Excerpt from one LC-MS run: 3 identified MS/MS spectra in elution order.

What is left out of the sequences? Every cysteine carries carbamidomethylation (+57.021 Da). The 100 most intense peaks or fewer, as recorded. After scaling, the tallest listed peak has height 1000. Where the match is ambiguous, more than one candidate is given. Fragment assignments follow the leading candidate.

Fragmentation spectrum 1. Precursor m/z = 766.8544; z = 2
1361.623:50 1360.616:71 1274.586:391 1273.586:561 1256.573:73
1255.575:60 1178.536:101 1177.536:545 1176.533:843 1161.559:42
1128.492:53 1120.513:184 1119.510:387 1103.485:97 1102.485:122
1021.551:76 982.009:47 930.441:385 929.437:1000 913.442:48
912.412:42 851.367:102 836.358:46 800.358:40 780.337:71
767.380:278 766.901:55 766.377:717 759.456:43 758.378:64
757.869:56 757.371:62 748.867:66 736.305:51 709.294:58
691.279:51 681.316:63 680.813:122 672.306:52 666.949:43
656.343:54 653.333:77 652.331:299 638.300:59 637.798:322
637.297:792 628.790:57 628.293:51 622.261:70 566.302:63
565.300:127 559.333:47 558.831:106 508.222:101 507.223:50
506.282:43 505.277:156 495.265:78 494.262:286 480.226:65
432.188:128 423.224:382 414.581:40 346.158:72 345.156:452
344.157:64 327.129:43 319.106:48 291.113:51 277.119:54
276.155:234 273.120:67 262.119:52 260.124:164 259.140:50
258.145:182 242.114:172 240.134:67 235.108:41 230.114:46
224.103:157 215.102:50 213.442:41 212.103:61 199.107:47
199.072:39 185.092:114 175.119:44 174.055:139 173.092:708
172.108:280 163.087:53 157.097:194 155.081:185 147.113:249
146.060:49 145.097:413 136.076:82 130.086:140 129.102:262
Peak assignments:
| m/z | ion |
|---|---|
| 129.10 | y1-18 |
| 130.09 | y1-17 |
| 136.08 | immonium Y |
| 145.10 | a2 |
| 147.11 | y1 |
| 155.08 | b2-18 |
| 157.10 | int(SP-28) |
| 173.09 | b2 |
| 185.09 | int(SP) |
| 212.10 | int(SAA-18) |
| 230.11 | int(SAA) |
| 242.11 | b3-18 |
| 258.15 | y2-18 |
| 260.12 | b3 |
| 273.12 | int(NSA) |
| 276.16 | y2 |
| 277.12 | int(FE) |
| 344.16 | int(NSAA) |
| 345.16 | int(PGW[Trp->Kynurenin]) |
| 346.16 | int(PGW[Trp->Kynurenin])+i |
| 423.22 | y3 |
| 432.19 | int(SPGW[Trp->Kynurenin]) |
| 494.26 | y4 |
| 495.27 | y4+i |
| 508.22 | int(PGW[Trp->Kynurenin]Y) |
| 565.30 | y5 |
| 566.30 | y5+i |
| 622.26 | int(PGW[Trp->Kynurenin]YN) |
| 628.29 | y11-18(2+) |
| 628.79 | y11-18(2+)+i |
| 637.30 | y11(2+) |
| 637.80 | y11(2+)+i |
| 638.30 | y11(2+)+2i |
| 652.33 | y6 |
| 653.33 | y6+i |
| 672.31 | y12-17(2+) |
| 680.81 | y12(2+) |
| 681.32 | y12(2+)+i |
| 709.29 | int(PGW[Trp->Kynurenin]YNS) |
| 912.41 | y8-17 |
| 929.44 | y8 |
| 930.44 | y8+i |
| 1102.49 | y9-17 |
| 1103.49 | y9-17+i |
| 1119.51 | y9 |
| 1120.51 | y9+i |
| 1176.53 | y10 |
| 1177.54 | y10+i |
| 1178.54 | y10+2i |
| 1255.58 | y11-18 |
| 1256.57 | y11-18+i |
| 1273.59 | y11 |
| 1274.59 | y11+i |
| 1360.62 | y12 |
| 1361.62 | y12+i |
Putative peptide: TASPGW[Trp->Kynurenin]YNSAAFEK 0.90
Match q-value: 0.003; Order not shown by the fragments: T1-A2, Y7-N8

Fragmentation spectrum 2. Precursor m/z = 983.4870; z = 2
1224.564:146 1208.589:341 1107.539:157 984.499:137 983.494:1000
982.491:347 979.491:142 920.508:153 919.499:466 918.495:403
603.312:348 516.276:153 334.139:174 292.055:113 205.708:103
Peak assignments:
| m/z | ion |
|---|---|
| 516.28 | y5 |
| 603.31 | y6 |
| 979.49 | y9 |
| 1107.54 | y10 |
| 1208.59 | y11 |
Putative peptide: VLTNSGWTQYNVSGPTNK 0.90
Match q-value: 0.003; Order not shown by the fragments: V1-W7, Y10-V12, G14-K18

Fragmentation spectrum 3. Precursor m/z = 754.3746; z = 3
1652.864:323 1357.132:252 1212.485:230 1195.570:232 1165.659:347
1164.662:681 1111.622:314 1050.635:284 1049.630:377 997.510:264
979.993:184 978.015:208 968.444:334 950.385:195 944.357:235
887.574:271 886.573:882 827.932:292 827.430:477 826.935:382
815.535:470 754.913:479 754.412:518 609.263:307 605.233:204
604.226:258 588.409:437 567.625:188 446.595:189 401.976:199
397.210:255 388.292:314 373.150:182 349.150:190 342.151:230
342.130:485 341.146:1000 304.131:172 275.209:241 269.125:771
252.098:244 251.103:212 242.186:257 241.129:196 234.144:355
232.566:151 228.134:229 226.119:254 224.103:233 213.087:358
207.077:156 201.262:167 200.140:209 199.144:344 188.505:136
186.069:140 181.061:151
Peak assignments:
| m/z | ion |
|---|---|
| 200.14 | int(NI-28) |
| 213.09 | int(DP) |
| 226.12 | int(PQ) |
| 228.13 | int(NI) |
| 241.13 | a2 |
| 242.19 | int(LK) |
| 252.10 | b2-17 |
| 269.13 | b2 |
| 275.21 | y2 |
| 341.15 | int(PQD) |
| 342.13 | int(PDE) |
| 342.15 | int(PQD)+i |
| 349.15 | b3-17 |
| 388.29 | y3 |
| 588.41 | y5 |
| 604.23 | int(PDEFD) |
| 605.23 | int(PDEFD)+i |
| 609.26 | b5 |
| 815.54 | y7 |
| 826.94 | y14(2+) |
| 827.43 | y14(2+)+i |
| 827.93 | y14(2+)+2i |
| 886.57 | y8 |
| 887.57 | y8+i |
| 950.39 | b8 |
| 1049.63 | y9 |
| 1050.64 | y9+i |
| 1164.66 | y10 |
| 1165.66 | y10+i |
| 1212.49 | b10 |
| 1652.86 | y14 |
Putative peptide: [Delta:H(2)C(2)]-QNPQDPDEFDYANITVLKK 0.85
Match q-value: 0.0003; Order not shown by the fragments: Q1-N2, P3-D5, P6-E8, N13-I14, T15-V16

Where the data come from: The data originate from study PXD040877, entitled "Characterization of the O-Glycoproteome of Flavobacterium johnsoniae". Sample species: Flavobacterium johnsoniae UW101. Experimental condition: strain: UW101; extract: SDS-PAGE gel bands, trypsin digest. Enzyme used for proteolysis: trypsin. For these measurements the instrument was Orbitrap Fusion Lumos.